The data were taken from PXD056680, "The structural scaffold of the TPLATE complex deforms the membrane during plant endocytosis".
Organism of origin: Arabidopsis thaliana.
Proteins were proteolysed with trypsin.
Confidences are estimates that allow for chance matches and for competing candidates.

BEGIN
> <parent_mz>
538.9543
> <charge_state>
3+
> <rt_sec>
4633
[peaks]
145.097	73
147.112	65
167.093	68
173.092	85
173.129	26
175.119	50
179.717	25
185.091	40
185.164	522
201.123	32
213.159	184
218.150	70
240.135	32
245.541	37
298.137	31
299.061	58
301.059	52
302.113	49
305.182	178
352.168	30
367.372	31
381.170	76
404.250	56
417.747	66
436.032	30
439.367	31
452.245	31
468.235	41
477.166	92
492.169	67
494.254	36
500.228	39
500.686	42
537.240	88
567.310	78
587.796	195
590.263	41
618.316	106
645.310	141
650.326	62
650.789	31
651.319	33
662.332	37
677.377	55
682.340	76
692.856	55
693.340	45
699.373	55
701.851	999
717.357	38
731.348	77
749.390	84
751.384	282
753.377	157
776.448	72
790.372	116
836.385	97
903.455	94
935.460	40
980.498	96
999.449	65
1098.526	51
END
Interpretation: LVLDH(+57.02)NIADYVSAK
Conf.: 0.90
Chemical formula: C72H115N19O23 | Calculated monoisotopic mass: 1613.8413 Da | Precursor error: -0.2 ppm | Share of listed intensity explained: 59% | Bonds covered: 13 of 13 | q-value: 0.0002 | Observed mass: 1613.841 Da | Order not fixed by the main ion series: none
Explained peaks:
* 147.11 = y1
* 185.16 = a2
* 201.12 = y2-NH3
* 213.16 = b2
* 218.15 = y2
* 305.18 = y3
* 404.25 = y4
* 468.24 = y12^3
* 537.24 = LDH(+57.02)N internal
* 567.31 = y5
* 587.80 = y10^2
* 645.31 = y11^2
* 682.34 = y6
* 693.34 = y12-NH3^2
* 701.85 = y12^2
* 749.39 = b6
* 751.38 = y13^2
* 753.38 = y7
* 980.50 = y9